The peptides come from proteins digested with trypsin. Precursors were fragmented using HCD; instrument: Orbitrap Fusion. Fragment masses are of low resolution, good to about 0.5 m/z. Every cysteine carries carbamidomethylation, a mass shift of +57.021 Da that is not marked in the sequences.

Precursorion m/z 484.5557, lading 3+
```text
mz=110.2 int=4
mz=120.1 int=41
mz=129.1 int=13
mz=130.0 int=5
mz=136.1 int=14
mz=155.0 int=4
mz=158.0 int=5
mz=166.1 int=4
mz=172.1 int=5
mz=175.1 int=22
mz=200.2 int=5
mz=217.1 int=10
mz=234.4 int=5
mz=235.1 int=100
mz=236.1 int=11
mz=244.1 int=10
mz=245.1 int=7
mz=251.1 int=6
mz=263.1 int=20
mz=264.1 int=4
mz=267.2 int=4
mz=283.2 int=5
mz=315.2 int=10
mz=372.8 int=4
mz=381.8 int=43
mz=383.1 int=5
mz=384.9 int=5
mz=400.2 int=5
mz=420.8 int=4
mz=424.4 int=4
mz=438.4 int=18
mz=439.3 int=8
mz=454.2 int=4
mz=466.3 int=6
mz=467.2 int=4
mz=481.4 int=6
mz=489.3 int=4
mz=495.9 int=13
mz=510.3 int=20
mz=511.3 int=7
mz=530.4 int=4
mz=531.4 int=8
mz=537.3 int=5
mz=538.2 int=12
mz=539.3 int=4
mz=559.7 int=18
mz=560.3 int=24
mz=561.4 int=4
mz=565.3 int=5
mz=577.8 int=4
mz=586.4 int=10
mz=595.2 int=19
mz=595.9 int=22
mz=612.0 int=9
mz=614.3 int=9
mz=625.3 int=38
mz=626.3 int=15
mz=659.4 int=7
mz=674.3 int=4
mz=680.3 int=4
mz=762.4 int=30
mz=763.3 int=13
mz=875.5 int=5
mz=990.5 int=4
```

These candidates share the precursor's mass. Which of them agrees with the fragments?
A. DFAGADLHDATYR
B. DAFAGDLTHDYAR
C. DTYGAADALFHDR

A. b and y ions matched to peaks: 14 for A, 9 for B and 2 for C.

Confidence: 99%
Fragment ions: 110.2 [H immonium] | 120.1 [F immonium] | 136.1 [Y immonium] | 175.1 [y1] | 235.1 [a2] | 263.1 [b2] | 381.8 [y6++] | 438.4 [y7++] | 495.9 [y8++] | 510.3 [y4] | 511.3 [y4 isotope] | 531.4 [y9++] | 559.7 [y10++] | 586.4 [y11-H2O++] | 595.2 [y11++] | 625.3 [y5] | 626.3 [y5 isotope] | 762.4 [y6] | 763.3 [y6 isotope] | 875.5 [y7] | 990.5 [y8]